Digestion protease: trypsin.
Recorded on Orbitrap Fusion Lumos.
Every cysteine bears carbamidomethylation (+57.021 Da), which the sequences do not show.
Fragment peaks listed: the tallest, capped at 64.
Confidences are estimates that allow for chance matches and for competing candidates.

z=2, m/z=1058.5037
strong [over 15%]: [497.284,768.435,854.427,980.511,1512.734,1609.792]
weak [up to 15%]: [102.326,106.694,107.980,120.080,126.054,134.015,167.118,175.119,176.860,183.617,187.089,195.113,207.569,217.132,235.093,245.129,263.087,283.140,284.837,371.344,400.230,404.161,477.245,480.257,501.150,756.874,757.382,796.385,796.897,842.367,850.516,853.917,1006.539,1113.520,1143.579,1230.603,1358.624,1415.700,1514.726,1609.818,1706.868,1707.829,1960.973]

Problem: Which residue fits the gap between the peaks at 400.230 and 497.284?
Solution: A difference of 97.054 is observed; it matches proline (P), residue mass 97.053.

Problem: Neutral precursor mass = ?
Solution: Computed: 2114.993 Da. Method: (m/z − 1.00728) × 2.

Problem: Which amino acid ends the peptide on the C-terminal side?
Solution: Arginine (R)

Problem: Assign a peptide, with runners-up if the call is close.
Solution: MMFPPPGQSYPDSALPPQR, probability 99%

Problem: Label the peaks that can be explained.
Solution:
F immonium: 120.080
internal-PP-28: 167.118
y1: 175.119
internal-PP: 195.113
internal-FP-28: 217.132
a2: 235.093
internal-FP: 245.129
b2: 263.087
internal-PGQ: 283.140
y3: 400.230
internal-PPPGQ: 477.245
y4-17: 480.257
y4: 497.284
y14^2+: 756.874
y14^2+ isotope: 757.382
y7: 768.435
y15-18^2+: 796.385
y15-17^2+: 796.897
y16^2+: 853.917
y9: 980.511
y10: 1143.579
y11: 1230.603
y13: 1415.700
y14: 1512.734
y15: 1609.792
y16: 1706.868

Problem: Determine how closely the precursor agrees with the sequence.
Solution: Taking 1058.5032 as the calculated m/z, the error equals +0.5 ppm.